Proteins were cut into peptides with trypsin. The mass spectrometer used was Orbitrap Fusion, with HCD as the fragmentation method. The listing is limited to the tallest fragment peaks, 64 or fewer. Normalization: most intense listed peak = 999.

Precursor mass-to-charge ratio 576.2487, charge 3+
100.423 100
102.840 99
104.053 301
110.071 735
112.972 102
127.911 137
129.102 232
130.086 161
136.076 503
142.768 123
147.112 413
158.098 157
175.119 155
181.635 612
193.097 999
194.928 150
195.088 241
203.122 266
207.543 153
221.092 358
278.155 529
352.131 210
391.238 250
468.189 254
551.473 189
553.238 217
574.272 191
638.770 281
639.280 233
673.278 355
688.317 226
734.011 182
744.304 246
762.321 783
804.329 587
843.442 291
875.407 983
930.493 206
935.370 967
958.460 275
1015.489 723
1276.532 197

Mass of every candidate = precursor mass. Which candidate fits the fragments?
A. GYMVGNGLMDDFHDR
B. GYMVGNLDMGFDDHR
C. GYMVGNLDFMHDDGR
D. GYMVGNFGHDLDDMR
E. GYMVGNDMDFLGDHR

Result: A, GYMVGNGLMDDFHDR.

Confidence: high, 99%
Peaks accounted for: imm. M 104.05 | imm. H 110.07 | imm. Y 136.08 | y1 175.12 | a2 193.10 | b2 221.09 | b3 352.13 | y7^2+ 468.19 | y9^2+ 553.24 | y4 574.27 | y11^2+ 638.77 | y6 804.33 | y7 935.37 | y11 1276.53
Probably mixed in: HGDFFSALMK/2 at m/z 576.78, with y1 147.11 | b2 195.09 | y3 391.24 | b7 762.32 | y7 843.44 | b8 875.41 | y9 1015.49